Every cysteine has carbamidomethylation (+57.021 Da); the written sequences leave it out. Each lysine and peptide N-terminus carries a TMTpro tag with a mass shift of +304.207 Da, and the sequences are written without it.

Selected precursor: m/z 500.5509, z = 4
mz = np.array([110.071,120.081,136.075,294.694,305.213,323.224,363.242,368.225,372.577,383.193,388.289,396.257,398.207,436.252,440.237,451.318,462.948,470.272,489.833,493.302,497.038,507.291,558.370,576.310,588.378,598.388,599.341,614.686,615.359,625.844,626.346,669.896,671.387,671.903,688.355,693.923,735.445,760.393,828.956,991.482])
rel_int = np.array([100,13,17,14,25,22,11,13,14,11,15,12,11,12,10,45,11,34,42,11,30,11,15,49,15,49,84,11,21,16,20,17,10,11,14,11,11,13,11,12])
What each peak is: 451.318 [y1+ +K]; 588.378 [y2+ +H]; 294.694 [y2++]; 436.252 [b1+ +M]; 507.291 [b2+ +A]; 599.341 [b5++ +EEK]; 110.071 [imm H]; 305.213 [whole tag]
Best hit: MAEEKLTHK - almost certain
Mods: only the fixed ones; Chemical formula: C70[13C]21H154N16[15N]6O24S; Mass error: -0.4 ppm; Explained intensity: 35%; Bond coverage: 5 of 8; From protein: Stathmin (STMN1, P16949); Species: Homo sapiens; Measured neutral mass: 1998.174 Da

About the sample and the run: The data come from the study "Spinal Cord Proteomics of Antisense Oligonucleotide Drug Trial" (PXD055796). Organism of origin: Homo sapiens. The sample: run type: fraction series; material: spinal cord tissue; extract: high-pH reversed-phase peptide fraction; fraction: 05. Digestion: trypsin. These are HCD spectra acquired on Orbitrap Astral.